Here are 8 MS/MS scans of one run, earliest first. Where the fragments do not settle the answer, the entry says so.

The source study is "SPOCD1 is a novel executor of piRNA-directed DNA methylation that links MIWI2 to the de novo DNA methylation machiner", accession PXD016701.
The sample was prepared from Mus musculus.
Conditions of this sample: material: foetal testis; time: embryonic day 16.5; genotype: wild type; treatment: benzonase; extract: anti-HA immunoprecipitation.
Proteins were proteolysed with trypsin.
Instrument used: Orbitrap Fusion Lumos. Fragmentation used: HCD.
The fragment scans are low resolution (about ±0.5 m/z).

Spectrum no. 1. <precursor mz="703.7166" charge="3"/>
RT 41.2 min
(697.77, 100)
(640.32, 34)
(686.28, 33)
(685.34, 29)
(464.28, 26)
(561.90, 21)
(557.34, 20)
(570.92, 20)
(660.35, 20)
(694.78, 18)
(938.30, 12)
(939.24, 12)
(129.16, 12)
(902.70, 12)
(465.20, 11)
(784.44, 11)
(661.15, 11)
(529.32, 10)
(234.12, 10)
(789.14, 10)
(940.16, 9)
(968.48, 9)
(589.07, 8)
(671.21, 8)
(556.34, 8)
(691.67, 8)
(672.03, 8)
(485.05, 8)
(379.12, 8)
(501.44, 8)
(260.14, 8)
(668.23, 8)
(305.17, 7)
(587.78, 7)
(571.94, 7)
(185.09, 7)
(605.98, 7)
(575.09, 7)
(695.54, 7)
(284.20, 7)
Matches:
#1 ETGEDVRKPKPSPVSPVASK at M+1 (very likely)
Peaks accounted for:
(697.77, 100) [prec-H2O^3]
(640.32, 34) [?]
(686.28, 33) [?]
(685.34, 29) [?]
(464.28, 26) [?]
(561.90, 21) [b10-H2O^2]
(557.34, 20) [?]
(570.92, 20) [b10^2]
(660.35, 20) [?]
(694.78, 18) [?]
(938.30, 12) [b18^2]
(939.24, 12) [?]
(129.16, 12) [y1-H2O]
(902.70, 12) [b17^2]
(465.20, 11) [?]
(784.44, 11) [y8]
(661.15, 11) [?]
(529.32, 10) [?]
(234.12, 10) [y2]
(789.14, 10) [y15^2]
(940.16, 9) [?]
(968.48, 9) [y10]
(589.07, 8) [?]
(671.21, 8) [?]
(556.34, 8) [?]
(691.67, 8) [?]
(672.03, 8) [?]
(485.05, 8) [y10^2]
(379.12, 8) [?]
(501.44, 8) [y5]
(260.14, 8) [a3]
(668.23, 8) [?]
(305.17, 7) [y3]
(587.78, 7) [?]
(571.94, 7) [?]
(185.09, 7) [?]
(605.98, 7) [?]
(575.09, 7) [?]
(695.54, 7) [?]
(284.20, 7) [?]

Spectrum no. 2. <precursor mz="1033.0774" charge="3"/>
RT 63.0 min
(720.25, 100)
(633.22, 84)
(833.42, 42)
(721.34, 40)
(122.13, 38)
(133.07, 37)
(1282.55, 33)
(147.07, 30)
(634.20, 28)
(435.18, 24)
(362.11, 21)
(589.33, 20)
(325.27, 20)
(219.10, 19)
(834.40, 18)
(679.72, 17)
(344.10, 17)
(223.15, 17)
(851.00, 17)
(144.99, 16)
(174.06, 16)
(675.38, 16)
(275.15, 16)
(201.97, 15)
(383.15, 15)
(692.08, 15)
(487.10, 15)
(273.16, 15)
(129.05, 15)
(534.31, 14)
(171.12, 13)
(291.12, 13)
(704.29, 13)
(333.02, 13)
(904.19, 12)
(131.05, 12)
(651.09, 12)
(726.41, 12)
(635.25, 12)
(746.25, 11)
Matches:
#1 NSC[Carbamidomethyl]GDGFC[Carbamidomethyl]SRPNMC[Carbamidomethyl]TC[Carbamidomethyl]SSGQISPTC[Carbamidomethyl]GAK at M+1 (very likely)
Peaks accounted for:
(720.25, 100) [y7]
(633.22, 84) [y6]
(833.42, 42) [y8]
(721.34, 40) [y7 isotope]
(122.13, 38) [?]
(133.07, 37) [?]
(1282.55, 33) [?]
(147.07, 30) [y1]
(634.20, 28) [y6 isotope]
(435.18, 24) [y4]
(362.11, 21) [b3]
(589.33, 20) [?]
(325.27, 20) [?]
(219.10, 19) [?]
(834.40, 18) [y8 isotope]
(679.72, 17) [?]
(344.10, 17) [b3-H2O]
(223.15, 17) [?]
(851.00, 17) [?]
(144.99, 16) [?]
(174.06, 16) [a2]
(675.38, 16) [?]
(275.15, 16) [y3]
(201.97, 15) [b2]
(383.15, 15) [?]
(692.08, 15) [?]
(487.10, 15) [?]
(273.16, 15) [?]
(129.05, 15) [y1-H2O]
(534.31, 14) [?]
(171.12, 13) [?]
(291.12, 13) [?]
(704.29, 13) [?]
(333.02, 13) [?]
(904.19, 12) [?]
(131.05, 12) [?]
(651.09, 12) [?]
(726.41, 12) [?]
(635.25, 12) [?]
(746.25, 11) [?]

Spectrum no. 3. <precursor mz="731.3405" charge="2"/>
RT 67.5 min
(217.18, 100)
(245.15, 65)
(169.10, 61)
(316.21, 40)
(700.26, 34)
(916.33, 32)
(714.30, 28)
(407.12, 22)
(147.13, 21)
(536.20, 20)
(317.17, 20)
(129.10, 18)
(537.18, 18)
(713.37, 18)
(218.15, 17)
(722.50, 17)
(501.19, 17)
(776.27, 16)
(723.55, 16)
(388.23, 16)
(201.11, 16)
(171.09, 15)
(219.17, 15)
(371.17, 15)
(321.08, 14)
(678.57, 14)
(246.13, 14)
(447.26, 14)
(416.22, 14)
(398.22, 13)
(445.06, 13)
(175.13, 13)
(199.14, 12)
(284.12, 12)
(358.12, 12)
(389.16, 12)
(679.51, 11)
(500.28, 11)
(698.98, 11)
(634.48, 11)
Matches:
#1 LMLSTSEYSQ[Deamidated]SSK (very likely)
Peaks accounted for:
(217.18, 100) [a2]
(245.15, 65) [b2]
(169.10, 61) [?]
(316.21, 40) [?]
(700.26, 34) [y6]
(916.33, 32) [y8]
(714.30, 28) [?]
(407.12, 22) [?]
(147.13, 21) [y1]
(536.20, 20) [?]
(317.17, 20) [?]
(129.10, 18) [y1-H2O]
(537.18, 18) [y5]
(713.37, 18) [?]
(218.15, 17) [?]
(722.50, 17) [prec-H2O^2]
(501.19, 17) [?]
(776.27, 16) [?]
(723.55, 16) [?]
(388.23, 16) [?]
(201.11, 16) [?]
(171.09, 15) [?]
(219.17, 15) [?]
(371.17, 15) [?]
(321.08, 14) [y3]
(678.57, 14) [?]
(246.13, 14) [?]
(447.26, 14) [?]
(416.22, 14) [?]
(398.22, 13) [?]
(445.06, 13) [b4]
(175.13, 13) [?]
(199.14, 12) [?]
(284.12, 12) [?]
(358.12, 12) [b3]
(389.16, 12) [?]
(679.51, 11) [?]
(500.28, 11) [?]
(698.98, 11) [?]
(634.48, 11) [?]

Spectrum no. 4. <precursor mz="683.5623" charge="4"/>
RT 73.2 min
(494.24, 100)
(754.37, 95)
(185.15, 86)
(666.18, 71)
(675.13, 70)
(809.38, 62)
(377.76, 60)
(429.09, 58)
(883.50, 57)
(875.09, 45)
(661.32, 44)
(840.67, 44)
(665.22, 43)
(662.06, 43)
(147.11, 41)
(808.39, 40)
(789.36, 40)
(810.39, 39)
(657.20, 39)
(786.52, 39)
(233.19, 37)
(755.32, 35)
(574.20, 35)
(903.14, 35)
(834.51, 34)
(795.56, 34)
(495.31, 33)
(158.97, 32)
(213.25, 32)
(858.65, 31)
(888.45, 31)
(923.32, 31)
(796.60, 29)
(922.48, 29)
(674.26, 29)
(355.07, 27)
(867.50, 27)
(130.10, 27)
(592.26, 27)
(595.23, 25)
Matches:
#1 IVLN[Deamidated]GHEEQNHESTWSDPYPYSK (likely)
#2 IVLNGHEEQN[Deamidated]HESTWSDPYPYSK (long shot)
These differ only in where the modification sits.
Peaks accounted for under the best match:
(494.24, 100) [y4]
(754.37, 95) [y6]
(185.15, 86) [a2]
(666.18, 71) [y11^2]
(675.13, 70) [?]
(809.38, 62) [?]
(377.76, 60) [?]
(429.09, 58) [?]
(883.50, 57) [?]
(875.09, 45) [?]
(661.32, 44) [?]
(840.67, 44) [y21^3]
(665.22, 43) [?]
(662.06, 43) [?]
(147.11, 41) [y1]
(808.39, 40) [?]
(789.36, 40) [?]
(810.39, 39) [?]
(657.20, 39) [y5]
(786.52, 39) [?]
(233.19, 37) [?]
(755.32, 35) [y6 isotope]
(574.20, 35) [?]
(903.14, 35) [?]
(834.51, 34) [?]
(795.56, 34) [b14^2]
(495.31, 33) [y4 isotope]
(158.97, 32) [Imm-W]
(213.25, 32) [b2]
(858.65, 31) [?]
(888.45, 31) [b15^2]
(923.32, 31) [?]
(796.60, 29) [?]
(922.48, 29) [?]
(674.26, 29) [?]
(355.07, 27) [?]
(867.50, 27) [y22-H2O^3]
(130.10, 27) [y1-NH3]
(592.26, 27) [?]
(595.23, 25) [?]

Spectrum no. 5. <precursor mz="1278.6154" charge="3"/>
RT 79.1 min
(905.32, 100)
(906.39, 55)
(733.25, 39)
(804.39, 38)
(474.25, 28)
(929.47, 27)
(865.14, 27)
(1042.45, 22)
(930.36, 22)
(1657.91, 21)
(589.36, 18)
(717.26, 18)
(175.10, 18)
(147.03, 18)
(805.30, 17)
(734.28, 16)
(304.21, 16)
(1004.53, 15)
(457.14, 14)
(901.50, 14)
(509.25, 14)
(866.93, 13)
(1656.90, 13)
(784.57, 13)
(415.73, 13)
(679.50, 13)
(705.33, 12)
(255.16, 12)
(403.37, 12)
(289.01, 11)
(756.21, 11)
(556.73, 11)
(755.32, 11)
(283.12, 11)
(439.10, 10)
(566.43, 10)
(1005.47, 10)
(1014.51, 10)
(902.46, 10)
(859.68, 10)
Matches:
#1 RPSFSSAPVISPASNSAPANSNSNSNSSLVTSQDAVER at M+1 (likely)
Peaks accounted for:
(905.32, 100) [y8]
(906.39, 55) [y8 isotope]
(733.25, 39) [b7]
(804.39, 38) [y7]
(474.25, 28) [y4]
(929.47, 27) [b9]
(865.14, 27) [?]
(1042.45, 22) [b10]
(930.36, 22) [?]
(1657.91, 21) [?]
(589.36, 18) [y5]
(717.26, 18) [y6]
(175.10, 18) [y1]
(147.03, 18) [?]
(805.30, 17) [y7 isotope]
(734.28, 16) [b7 isotope]
(304.21, 16) [y2]
(1004.53, 15) [y9]
(457.14, 14) [y4-NH3]
(901.50, 14) [a9]
(509.25, 14) [?]
(866.93, 13) [?]
(1656.90, 13) [b17]
(784.57, 13) [?]
(415.73, 13) [b8^2]
(679.50, 13) [?]
(705.33, 12) [a7]
(255.16, 12) [?]
(403.37, 12) [y3]
(289.01, 11) [?]
(756.21, 11) [?]
(556.73, 11) [?]
(755.32, 11) [?]
(283.12, 11) [?]
(439.10, 10) [?]
(566.43, 10) [?]
(1005.47, 10) [y9 isotope]
(1014.51, 10) [a10]
(902.46, 10) [?]
(859.68, 10) [?]

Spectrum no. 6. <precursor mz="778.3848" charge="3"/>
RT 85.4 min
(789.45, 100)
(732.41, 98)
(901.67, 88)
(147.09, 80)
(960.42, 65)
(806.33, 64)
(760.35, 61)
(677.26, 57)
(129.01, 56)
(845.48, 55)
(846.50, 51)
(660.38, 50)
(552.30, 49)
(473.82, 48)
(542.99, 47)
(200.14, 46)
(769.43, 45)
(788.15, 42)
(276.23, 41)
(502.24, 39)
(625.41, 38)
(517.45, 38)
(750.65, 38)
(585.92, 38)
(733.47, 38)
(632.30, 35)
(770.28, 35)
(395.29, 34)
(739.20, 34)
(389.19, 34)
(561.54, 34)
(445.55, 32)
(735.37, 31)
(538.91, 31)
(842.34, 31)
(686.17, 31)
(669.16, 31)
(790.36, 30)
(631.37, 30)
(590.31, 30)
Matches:
#1 QVQHLAETGSSM[Oxidation]SDLTELLEK at M+1 (near certain)
Peaks accounted for:
(789.45, 100) [?]
(732.41, 98) [y6]
(901.67, 88) [?]
(147.09, 80) [y1]
(960.42, 65) [y8]
(806.33, 64) [b7]
(760.35, 61) [?]
(677.26, 57) [b6]
(129.01, 56) [y1-H2O]
(845.48, 55) [y7]
(846.50, 51) [?]
(660.38, 50) [?]
(552.30, 49) [?]
(473.82, 48) [?]
(542.99, 47) [?]
(200.14, 46) [a2]
(769.43, 45) [?]
(788.15, 42) [?]
(276.23, 41) [y2]
(502.24, 39) [y4]
(625.41, 38) [?]
(517.45, 38) [?]
(750.65, 38) [?]
(585.92, 38) [?]
(733.47, 38) [y6 isotope]
(632.30, 35) [?]
(770.28, 35) [?]
(395.29, 34) [?]
(739.20, 34) [?]
(389.19, 34) [y3]
(561.54, 34) [?]
(445.55, 32) [?]
(735.37, 31) [y20^3 or b14-H2O^2]
(538.91, 31) [?]
(842.34, 31) [?]
(686.17, 31) [?]
(669.16, 31) [?]
(790.36, 30) [?]
(631.37, 30) [y5]
(590.31, 30) [?]

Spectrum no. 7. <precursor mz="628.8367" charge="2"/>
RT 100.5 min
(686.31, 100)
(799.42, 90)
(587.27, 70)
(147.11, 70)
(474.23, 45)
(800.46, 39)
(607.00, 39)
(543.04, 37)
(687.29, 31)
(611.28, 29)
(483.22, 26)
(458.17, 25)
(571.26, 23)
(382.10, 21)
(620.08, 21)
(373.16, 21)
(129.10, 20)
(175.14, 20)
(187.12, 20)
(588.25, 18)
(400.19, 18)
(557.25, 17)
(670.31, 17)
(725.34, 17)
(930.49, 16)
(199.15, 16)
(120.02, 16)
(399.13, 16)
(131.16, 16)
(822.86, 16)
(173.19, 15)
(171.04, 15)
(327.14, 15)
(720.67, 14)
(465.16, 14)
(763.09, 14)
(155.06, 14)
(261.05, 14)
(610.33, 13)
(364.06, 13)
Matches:
#1 N[Deamidated]GPGMLVLTPTR (near certain)
Peaks accounted for:
(686.31, 100) [y6]
(799.42, 90) [y7]
(587.27, 70) [y5]
(147.11, 70) [?]
(474.23, 45) [y4]
(800.46, 39) [y7 isotope]
(607.00, 39) [?]
(543.04, 37) [y10^2]
(687.29, 31) [y6 isotope]
(611.28, 29) [?]
(483.22, 26) [?]
(458.17, 25) [b5]
(571.26, 23) [b6]
(382.10, 21) [?]
(620.08, 21) [prec-H2O^2]
(373.16, 21) [y3]
(129.10, 20) [?]
(175.14, 20) [y1]
(187.12, 20) [?]
(588.25, 18) [y5 isotope]
(400.19, 18) [y7^2]
(557.25, 17) [?]
(670.31, 17) [b7]
(725.34, 17) [?]
(930.49, 16) [y8]
(199.15, 16) [?]
(120.02, 16) [?]
(399.13, 16) [?]
(131.16, 16) [?]
(822.86, 16) [?]
(173.19, 15) [?]
(171.04, 15) [?]
(327.14, 15) [b4]
(720.67, 14) [?]
(465.16, 14) [?]
(763.09, 14) [?]
(155.06, 14) [b2-H2O]
(261.05, 14) [?]
(610.33, 13) [?]
(364.06, 13) [?]

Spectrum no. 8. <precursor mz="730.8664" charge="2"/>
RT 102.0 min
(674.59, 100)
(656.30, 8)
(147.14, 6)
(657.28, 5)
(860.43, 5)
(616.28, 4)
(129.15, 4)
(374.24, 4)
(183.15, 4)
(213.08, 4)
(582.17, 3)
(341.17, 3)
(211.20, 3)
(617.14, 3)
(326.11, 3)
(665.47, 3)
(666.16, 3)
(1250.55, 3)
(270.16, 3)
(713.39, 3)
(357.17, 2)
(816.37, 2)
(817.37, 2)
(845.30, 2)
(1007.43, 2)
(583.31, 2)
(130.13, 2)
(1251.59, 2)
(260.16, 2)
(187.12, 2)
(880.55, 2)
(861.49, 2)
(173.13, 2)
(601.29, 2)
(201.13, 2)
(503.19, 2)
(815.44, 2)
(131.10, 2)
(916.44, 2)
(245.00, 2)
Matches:
#1 IPN[Deamidated]GAFEDLENLK (near certain)
Peaks accounted for:
(674.59, 100) [y12^2]
(656.30, 8) [?]
(147.14, 6) [y1]
(657.28, 5) [?]
(860.43, 5) [y7]
(616.28, 4) [y5]
(129.15, 4) [y1-H2O]
(374.24, 4) [y3]
(183.15, 4) [a2]
(213.08, 4) [?]
(582.17, 3) [?]
(341.17, 3) [?]
(211.20, 3) [b2]
(617.14, 3) [?]
(326.11, 3) [b3]
(665.47, 3) [y12-H2O^2]
(666.16, 3) [?]
(1250.55, 3) [y11]
(270.16, 3) [?]
(713.39, 3) [?]
(357.17, 2) [?]
(816.37, 2) [?]
(817.37, 2) [?]
(845.30, 2) [b8]
(1007.43, 2) [y8]
(583.31, 2) [?]
(130.13, 2) [?]
(1251.59, 2) [y11 isotope]
(260.16, 2) [y2]
(187.12, 2) [?]
(880.55, 2) [?]
(861.49, 2) [y7 isotope]
(173.13, 2) [?]
(601.29, 2) [b6]
(201.13, 2) [?]
(503.19, 2) [y4]
(815.44, 2) [?]
(131.10, 2) [?]
(916.44, 2) [?]
(245.00, 2) [?]